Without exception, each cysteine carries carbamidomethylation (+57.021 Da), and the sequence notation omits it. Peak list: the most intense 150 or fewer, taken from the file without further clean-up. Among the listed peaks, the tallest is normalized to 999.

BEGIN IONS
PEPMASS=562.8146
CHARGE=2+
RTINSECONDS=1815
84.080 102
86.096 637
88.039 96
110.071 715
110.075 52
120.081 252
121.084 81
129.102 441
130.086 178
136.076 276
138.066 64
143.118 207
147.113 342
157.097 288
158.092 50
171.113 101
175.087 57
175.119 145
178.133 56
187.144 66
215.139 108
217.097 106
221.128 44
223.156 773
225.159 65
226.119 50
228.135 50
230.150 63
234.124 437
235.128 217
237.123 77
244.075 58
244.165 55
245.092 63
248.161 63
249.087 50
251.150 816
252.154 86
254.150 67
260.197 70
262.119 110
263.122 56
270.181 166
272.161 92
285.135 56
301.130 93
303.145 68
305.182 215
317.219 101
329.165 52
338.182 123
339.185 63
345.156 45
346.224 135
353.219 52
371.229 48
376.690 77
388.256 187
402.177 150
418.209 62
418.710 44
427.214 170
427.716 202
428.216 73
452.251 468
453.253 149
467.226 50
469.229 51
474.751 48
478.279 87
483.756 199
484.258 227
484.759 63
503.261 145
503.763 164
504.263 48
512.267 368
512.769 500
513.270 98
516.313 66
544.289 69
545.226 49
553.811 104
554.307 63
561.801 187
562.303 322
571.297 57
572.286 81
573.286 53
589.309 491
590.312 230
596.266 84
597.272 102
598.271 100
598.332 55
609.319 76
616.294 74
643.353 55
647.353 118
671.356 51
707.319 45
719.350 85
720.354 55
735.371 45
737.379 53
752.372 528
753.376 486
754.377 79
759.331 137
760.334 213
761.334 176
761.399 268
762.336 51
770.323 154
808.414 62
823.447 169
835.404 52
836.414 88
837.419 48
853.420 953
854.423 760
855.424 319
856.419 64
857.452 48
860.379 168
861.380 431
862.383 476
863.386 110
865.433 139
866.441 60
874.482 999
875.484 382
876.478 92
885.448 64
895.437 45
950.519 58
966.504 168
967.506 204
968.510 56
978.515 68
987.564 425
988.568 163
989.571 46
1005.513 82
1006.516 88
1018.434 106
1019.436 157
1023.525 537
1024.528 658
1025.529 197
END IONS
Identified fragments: y1 +K (147.113); y2 +L (260.197); y3 +G (317.219); y4 +A (388.256); y5 +Q (516.313); y6 +M (647.353); y7 +N (761.399); y8 +L (874.482); y9 +L (987.564); b2 +HL (251.150); b4 +LN (478.279); b5 +M (609.319); b6 +Q (737.379); b7 +A (808.414); b8 +G (865.433); b9 +L (978.515); y1-H2O (129.102); y1-NH3 (130.086); y4-NH3 (371.229); y8-NH3 (857.452); b3-H2O (346.224); a2 (223.156); a9 (950.519); precursor-H2O²⁺ (553.811); imm K-NH3 (84.080); imm L/I (86.096); imm H (110.071); b2 13C (252.154); precursor-H2O²⁺ 13C (554.307); b8 13C (866.441); y8 13C (875.484); y9 13C (988.568); y9 13C2 (989.571)
Matches:
* HLLNMQAGLK (confidence 99%)
Mods: none; Formula: C49H85N15O13S; Mass error: -2.3 ppm; Intensity explained: 30%; Backbone bonds with an ion: 9 of 9; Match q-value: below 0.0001
Likely interfering peptide: VGLTYHFGTK [z=2] - b2 (157.097); y2 (248.161); b3 (270.181); y3 (305.182); y4 (452.251); y5 (589.309); b6 (671.356); y6 (752.372); y7 (853.420); y8 (966.504); y9 (1023.525)

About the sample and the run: In terms of species, the sample is from Prevotella intermedia ATCC 25611 = DSM 20706. Recorded for this sample: strain: ATCC 25611. Cleavage enzyme: trypsin. The experiment used Orbitrap Fusion Lumos as its mass spectrometer.